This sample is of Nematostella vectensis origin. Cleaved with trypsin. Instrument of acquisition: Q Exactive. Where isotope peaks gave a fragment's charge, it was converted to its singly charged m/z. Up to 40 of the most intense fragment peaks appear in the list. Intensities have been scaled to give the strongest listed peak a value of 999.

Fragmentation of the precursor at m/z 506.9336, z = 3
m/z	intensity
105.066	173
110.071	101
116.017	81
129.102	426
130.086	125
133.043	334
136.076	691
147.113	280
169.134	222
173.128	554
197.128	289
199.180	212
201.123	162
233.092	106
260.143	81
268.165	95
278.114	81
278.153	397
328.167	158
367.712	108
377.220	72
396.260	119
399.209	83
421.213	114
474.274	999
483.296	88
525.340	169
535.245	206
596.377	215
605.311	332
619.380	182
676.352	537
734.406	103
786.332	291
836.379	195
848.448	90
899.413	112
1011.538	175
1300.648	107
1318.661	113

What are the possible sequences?
SIKPVASC[Carbamidomethyl]AMPVMK
Est. probability: 99%

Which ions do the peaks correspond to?
129.102 y1-H2O, 130.086 y1-NH3, 133.043 Imm-C(cam), 147.113 y1, 169.134 int(PV-CO), 173.128 a2, 197.128 int(PV), 201.123 b2, 260.143 y2-H2O, 268.165 int(PVA), 278.153 y2, 328.167 int(MPV), 377.220 y3, 396.260 int(KPVA), 399.209 int(AMPV), 474.274 y4, 525.340 b5, 596.377 b6, 605.311 y5, 676.352 y6, 836.379 y7, 1300.648 y12-H2O, 1318.661 y12

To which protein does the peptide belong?
NADH-ubiquinone oxidoreductase 75 kDa subunit, mitochondrial (NEMVEDRAFT_v1g226219, A7RI03), residues 89 to 102.

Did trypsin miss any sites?
None were missed.

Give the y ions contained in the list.
y1, y2, y3, y4, y5, y6, y7 and y12.